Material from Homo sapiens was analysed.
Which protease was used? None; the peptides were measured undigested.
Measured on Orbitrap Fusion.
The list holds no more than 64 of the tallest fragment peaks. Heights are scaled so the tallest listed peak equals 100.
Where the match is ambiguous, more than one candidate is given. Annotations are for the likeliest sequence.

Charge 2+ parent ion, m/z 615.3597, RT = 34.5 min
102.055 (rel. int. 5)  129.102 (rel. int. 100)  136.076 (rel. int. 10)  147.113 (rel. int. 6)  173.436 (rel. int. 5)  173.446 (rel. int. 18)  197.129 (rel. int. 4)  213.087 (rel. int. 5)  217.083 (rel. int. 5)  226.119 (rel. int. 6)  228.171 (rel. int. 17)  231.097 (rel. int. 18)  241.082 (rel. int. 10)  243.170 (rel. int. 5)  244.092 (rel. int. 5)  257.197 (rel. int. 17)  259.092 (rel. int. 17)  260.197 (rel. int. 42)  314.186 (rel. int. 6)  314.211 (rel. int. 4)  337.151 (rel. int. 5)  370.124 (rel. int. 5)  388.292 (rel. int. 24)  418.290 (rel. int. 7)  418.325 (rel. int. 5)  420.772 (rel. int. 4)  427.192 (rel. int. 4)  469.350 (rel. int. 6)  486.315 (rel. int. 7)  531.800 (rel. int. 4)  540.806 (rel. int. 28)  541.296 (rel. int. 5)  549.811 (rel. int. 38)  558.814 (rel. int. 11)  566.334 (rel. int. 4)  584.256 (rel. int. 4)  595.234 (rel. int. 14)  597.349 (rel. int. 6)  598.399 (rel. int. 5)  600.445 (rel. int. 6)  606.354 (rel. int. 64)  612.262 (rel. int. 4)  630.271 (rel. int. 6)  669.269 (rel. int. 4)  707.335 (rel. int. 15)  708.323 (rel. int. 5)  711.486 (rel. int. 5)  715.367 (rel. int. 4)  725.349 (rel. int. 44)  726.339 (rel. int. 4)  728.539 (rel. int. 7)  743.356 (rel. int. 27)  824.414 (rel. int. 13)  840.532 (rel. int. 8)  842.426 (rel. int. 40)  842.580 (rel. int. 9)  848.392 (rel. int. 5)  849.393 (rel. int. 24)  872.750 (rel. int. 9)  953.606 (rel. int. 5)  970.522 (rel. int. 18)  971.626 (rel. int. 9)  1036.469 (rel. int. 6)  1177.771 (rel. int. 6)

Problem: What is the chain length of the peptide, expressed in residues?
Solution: Its length is 10 residues.

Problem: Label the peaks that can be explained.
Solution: 260.197 [y2 +KI] | 388.292 [y3 +K] | 600.445 [y5 +LV] | 728.539 [y6 +K] | 842.580 [y7 +N] | 971.626 [y8 +E] | 486.315 [y8^2+] | 259.092 [b2 +EE] | 630.271 [b5 +ENK] | 743.356 [b6 +L] | 842.426 [b7 +V] | 970.522 [b8 +K] | 549.811 [b9^2+ +K] | 243.170 [y2-NH3] | 469.350 [y4-H2O] | 953.606 [y8-H2O] | 241.082 [b2-H2O] | 370.124 [b3-H2O] | 612.262 [b5-H2O] | 725.349 [b6-H2O] | 824.414 [b7-H2O] | 540.806 [b9-H2O^2+] | 541.296 [b9-NH3^2+] | 102.055 [a1] | 231.097 [a2] | 606.354 [precursor-H2O^2+] | 228.171 [internal-VK] | 244.092 [internal-EN] | 257.197 [internal-KK]

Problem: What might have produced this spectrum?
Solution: EEENKLVKKI
Confidence in the match: 99%

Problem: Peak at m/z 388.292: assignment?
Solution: You are looking at y3 at m/z 388.292, which corresponds to the last 3 residues (KKI), charge 1+.

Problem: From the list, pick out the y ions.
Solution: y2, y3, y5, y6, y7 and y8.

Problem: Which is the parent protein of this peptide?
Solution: Septin-7 (SEPTIN7, Q16181), residues 231 to 240.

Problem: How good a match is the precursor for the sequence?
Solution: The calculated m/z equals 615.3586; accordingly, the error equals +1.7 ppm.